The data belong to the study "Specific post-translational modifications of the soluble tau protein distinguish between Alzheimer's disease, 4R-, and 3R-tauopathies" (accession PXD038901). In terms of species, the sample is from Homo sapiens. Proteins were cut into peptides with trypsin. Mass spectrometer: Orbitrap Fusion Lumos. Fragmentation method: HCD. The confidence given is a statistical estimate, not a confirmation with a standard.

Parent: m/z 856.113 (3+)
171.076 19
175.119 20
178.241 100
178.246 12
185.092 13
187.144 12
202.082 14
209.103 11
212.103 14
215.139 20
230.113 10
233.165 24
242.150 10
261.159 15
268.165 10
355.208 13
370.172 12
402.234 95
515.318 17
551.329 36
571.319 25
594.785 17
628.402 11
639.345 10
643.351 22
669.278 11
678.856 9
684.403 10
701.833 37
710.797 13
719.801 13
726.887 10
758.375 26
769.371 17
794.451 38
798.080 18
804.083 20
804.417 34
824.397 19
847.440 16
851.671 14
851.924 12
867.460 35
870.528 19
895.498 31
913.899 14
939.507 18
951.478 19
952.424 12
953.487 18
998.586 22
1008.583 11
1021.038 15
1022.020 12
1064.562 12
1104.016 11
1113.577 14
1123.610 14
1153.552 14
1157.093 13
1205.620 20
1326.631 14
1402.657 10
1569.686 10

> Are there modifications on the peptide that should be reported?
Yes: carbamylation on the N-terminus.

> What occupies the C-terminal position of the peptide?
Lysine (K).

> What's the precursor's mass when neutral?
Take the m/z, subtract 1.00728, multiply what remains by 3, and you get 2565.317 Da.

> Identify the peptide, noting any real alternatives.
[+43.0058]-LPSGQYLQREEVDLTGSVPVHAK
Est. probability: 0.85

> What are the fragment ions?
y3 355.208, y5 551.329, y8 794.451, y22+++ 804.083, y22+++ M+1 804.417, y9 895.498, y17++ 939.507, y10 1008.583, y18++ 1021.038, y20++ 1113.577, y11 1123.610, y21++ 1157.093, y22++ 1205.620, b11-H2O 1326.631